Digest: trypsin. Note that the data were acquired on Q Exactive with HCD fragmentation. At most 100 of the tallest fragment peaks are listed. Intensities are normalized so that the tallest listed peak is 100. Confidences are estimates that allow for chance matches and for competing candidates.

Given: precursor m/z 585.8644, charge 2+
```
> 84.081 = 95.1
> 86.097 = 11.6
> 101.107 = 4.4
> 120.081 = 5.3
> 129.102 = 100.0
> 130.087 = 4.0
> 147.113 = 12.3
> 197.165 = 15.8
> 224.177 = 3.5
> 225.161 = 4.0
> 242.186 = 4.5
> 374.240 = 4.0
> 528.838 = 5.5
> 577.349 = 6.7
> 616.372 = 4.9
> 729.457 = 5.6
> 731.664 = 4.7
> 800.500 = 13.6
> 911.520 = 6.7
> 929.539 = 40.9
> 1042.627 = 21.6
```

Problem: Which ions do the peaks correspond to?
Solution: 147.11 y1, 374.24 y3, 616.37 y4, 729.46 y5, 800.50 y6, 929.54 y7, 1042.63 y8, 242.19 b2, 911.52 b7, 129.10 y1-H2O, 130.09 y1-NH3, 224.18 b2-H2O, 225.16 b2-NH3, 101.11 a1, 577.35 prec-NH3++, 84.08 imm K-NH3, 86.10 imm L/I

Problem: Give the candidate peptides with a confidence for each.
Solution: KIEALK[GG]NLK
ID confidence: 99%

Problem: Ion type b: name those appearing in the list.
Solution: b2 and b7.

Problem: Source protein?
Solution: Platelet glycoprotein 4 (Cd36, Q08857), residues 398 to 406.

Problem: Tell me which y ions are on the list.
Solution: y1, y3, y4, y5, y6, y7 and y8.

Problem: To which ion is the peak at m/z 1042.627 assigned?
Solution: What appears at m/z 1042.627 is y8, namely the last 8 residues (IEALKNLK), charge 1+.